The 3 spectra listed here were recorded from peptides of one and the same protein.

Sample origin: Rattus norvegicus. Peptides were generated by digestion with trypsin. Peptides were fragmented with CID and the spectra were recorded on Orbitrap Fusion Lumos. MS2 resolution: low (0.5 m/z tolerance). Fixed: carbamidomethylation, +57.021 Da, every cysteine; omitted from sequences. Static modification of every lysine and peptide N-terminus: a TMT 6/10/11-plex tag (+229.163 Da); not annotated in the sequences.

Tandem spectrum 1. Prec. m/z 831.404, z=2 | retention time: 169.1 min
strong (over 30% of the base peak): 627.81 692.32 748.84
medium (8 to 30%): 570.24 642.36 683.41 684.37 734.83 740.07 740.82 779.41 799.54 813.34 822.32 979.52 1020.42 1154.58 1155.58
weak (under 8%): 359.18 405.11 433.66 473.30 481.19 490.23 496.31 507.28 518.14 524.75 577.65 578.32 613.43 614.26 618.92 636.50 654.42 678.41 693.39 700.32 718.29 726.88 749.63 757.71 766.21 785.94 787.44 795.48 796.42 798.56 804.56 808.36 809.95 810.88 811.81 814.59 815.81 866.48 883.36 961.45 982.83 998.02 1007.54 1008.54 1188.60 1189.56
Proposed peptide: ESPVHSICDELF
Confidence: high, 99%
Fragment ions:
359.18	b1+
570.24	b8++
627.81	b9++
642.36	b4+
683.41	y5+ or b10-H2O++
692.32	b10++
748.84	b11++
779.41	b5+
822.32	p-H2O++
866.48	b6+
883.36	y7+
961.45	b7-H2O+
979.52	b7+
1020.42	y8+

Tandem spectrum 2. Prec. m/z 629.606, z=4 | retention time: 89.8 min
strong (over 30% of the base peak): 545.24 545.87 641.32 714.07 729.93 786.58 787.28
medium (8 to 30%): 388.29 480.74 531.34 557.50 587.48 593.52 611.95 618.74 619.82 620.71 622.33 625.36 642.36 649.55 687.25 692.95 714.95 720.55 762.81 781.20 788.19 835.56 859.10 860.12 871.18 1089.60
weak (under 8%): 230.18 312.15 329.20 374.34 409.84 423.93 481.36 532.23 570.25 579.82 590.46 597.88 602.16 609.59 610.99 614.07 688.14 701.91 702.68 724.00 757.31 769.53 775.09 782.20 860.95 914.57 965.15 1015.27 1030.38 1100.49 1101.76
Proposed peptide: KTSANEPSEKDALQPGR
Confidence: high, 99%
Fragment ions:
329.20	y3+
388.29	b3++
423.93	b4++
480.74	b5++
545.24	b6++
557.50	y8++ or y13+++
570.25	y5+
587.48	b1+
622.33	y9++
625.36	p-H2O++++
641.32	y6+
642.36	y6+ 13C
649.55	b12+++
687.25	b13+++
692.95	b9-H2O++
701.91	b9++
714.07	y11++
729.93	b14+++
781.20	b16+++
835.56	y13++
871.18	y14++
914.57	y15++
1030.38	b13++
1089.60	b6+

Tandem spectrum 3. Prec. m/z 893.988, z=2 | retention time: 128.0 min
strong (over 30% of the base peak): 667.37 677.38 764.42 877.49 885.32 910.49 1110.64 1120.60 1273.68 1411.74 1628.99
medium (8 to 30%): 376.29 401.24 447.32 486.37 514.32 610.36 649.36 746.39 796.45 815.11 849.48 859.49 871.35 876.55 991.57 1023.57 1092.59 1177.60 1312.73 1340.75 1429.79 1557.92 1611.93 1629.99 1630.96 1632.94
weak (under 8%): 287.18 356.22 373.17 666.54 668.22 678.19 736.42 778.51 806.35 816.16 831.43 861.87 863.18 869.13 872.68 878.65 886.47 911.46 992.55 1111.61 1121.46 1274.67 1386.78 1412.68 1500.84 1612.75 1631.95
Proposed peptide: GNIYSINEGYAK
Confidence: high, 99%
Fragment ions:
287.18	b1+
373.17	a2+
376.29	y1+
401.24	b2+
447.32	y2+
486.37	a3+
514.32	b3+
610.36	y3+
649.36	a4+ or y4-H2O+
667.37	y4+
668.22	y4+ 13C
677.38	b4+
678.19	b4+ 13C
736.42	a5+
746.39	b5-H2O+
764.42	b5+
778.51	y5-H2O+
796.45	y5+
849.48	a6+
859.49	b6-H2O+
877.49	b6+
878.65	b6+ 13C
885.32	p-H2O++
910.49	y6+
911.46	y6+ 13C
991.57	b7+
992.55	b7+ 13C
1023.57	y7+
1092.59	y8-H2O+ or a8+
1110.64	y8+
1111.61	y8+ 13C
1120.60	b8+
1121.46	b8+ 13C
1177.60	b9+
1273.68	y9+
1274.67	y9+ 13C
1312.73	a10+
1340.75	b10+
1386.78	y10+
1411.74	b11+
1412.68	b11+ 13C
1500.84	y11+

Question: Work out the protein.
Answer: Fructose-1,6-bisphosphatase 1 (Fbp1, P19112).

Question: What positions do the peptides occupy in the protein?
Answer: KTSANEPSEKDALQPGR (142-158), GNIYSINEGYAK (207-218), ESPVHSICDELF (352-363).

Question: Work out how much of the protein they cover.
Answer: 41 out of 363 residues (11%).